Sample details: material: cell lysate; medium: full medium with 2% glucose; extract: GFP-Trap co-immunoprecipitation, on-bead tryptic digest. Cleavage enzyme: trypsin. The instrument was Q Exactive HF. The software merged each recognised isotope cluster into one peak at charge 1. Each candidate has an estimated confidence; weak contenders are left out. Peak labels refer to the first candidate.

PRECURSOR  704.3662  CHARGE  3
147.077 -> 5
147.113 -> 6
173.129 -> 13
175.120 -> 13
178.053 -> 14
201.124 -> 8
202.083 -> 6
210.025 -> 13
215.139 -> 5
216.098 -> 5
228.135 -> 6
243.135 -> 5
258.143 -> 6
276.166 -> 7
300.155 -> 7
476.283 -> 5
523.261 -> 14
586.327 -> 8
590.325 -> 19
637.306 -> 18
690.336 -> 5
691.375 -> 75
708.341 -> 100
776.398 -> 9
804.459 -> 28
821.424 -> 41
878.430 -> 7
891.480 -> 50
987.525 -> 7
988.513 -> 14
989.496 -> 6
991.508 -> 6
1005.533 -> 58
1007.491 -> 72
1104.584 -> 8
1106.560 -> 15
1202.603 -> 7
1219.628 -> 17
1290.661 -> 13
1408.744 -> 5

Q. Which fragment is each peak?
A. {"int SL-CO": 173.13, "y1": 175.12, "int SL": 201.12, "int NS": 202.08, "int IT": 215.14, "int TN": 216.10, "int GSL": 258.14, "y2": 276.17, "int IAD": 300.16, "y4": 476.28, "b5": 523.26, "y5": 590.33, "b7": 637.31, "b8-H2O": 690.34, "y6": 691.38, "b8": 708.34, "y7": 804.46, "b9": 821.42, "y8": 891.48, "y20^2+": 987.53, "y9-NH3": 988.51, "y9": 1005.53, "b11": 1007.49, "b12": 1106.56, "b13-H2O": 1202.60, "y11": 1219.63, "y12": 1290.66}

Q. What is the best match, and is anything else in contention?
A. HGSLQGGAIADVNSITNSLTR (secure, 99%)

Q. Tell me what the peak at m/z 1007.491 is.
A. mz=1007.491; ion=b11; description=the first 11 residues (HGSLQGGAIAD), charge 1+

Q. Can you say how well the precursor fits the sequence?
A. Theoretical m/z 704.3662; mass error 0.0 ppm.

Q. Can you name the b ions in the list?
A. b5, b7, b8, b9, b11 and b12.

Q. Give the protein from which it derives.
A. Lysine-specific permease (LYP1, P32487, Saccharomyces cerevisiae), residues 62 to 82.